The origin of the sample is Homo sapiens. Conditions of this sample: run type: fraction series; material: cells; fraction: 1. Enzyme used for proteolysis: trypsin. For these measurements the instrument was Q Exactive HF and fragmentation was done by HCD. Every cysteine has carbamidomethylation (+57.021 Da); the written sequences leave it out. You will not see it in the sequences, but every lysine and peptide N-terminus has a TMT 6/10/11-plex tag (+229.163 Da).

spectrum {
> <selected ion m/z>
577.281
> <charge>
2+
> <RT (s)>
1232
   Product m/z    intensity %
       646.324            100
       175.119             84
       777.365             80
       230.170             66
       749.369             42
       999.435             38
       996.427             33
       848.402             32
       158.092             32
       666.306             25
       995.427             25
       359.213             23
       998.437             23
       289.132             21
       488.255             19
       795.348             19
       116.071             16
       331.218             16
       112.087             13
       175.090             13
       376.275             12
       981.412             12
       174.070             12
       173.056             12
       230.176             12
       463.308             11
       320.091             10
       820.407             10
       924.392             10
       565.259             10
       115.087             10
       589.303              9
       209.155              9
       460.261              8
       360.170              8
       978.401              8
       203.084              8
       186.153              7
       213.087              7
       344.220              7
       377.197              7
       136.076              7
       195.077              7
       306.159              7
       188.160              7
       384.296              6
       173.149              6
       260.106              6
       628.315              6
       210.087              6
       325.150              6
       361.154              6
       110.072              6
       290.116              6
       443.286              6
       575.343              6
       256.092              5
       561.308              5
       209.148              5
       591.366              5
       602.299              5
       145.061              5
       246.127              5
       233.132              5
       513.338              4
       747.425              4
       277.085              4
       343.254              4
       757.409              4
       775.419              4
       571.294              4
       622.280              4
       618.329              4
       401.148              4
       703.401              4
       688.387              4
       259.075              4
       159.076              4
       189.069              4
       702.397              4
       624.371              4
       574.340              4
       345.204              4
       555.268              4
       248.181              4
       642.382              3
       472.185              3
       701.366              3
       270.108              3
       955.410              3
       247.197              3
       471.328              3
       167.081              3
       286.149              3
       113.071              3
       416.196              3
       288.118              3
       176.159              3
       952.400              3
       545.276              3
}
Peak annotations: {"y1 +R": 175.119, "y2 +M": 306.159, "y3 +A": 377.197, "y5 +GM": 565.259, "y6 +T": 666.306, "y7 +E": 795.348, "b1 +E": 359.213, "b2 +E": 488.255, "b3 +T": 589.303, "b4 +G": 646.324, "b5 +M": 777.365, "b6 +A": 848.402, "y1-NH3": 158.092, "y2-NH3": 289.132, "y3-NH3": 360.170, "b3-H2O": 571.294, "b4-H2O": 628.315, "a1": 331.218, "a2": 460.261, "a3": 561.308, "a4": 618.329, "a5": 749.369, "a6": 820.407, "internal TG": 159.076, "internal MA-CO": 175.090, "internal GM": 189.069, "internal MA": 203.084, "internal GMA": 260.106, "internal ETG-H2O": 270.108, "internal ETG": 288.118, "internal TGM": 290.116, "internal TGMA": 361.154, "imm(R-NH3)": 112.087, "cleaved tag": 230.170}
Suggested sequence: EETGMAMR
Posterior probability: 99%
Mods: only the fixed ones; Calculated mass: 1152.5470 Da; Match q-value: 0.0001; From protein: Protein-glutamine gamma-glutamyltransferase 2 (TGM2, P21980); Protein positions: 469-476; Order not fixed by the main ion series: none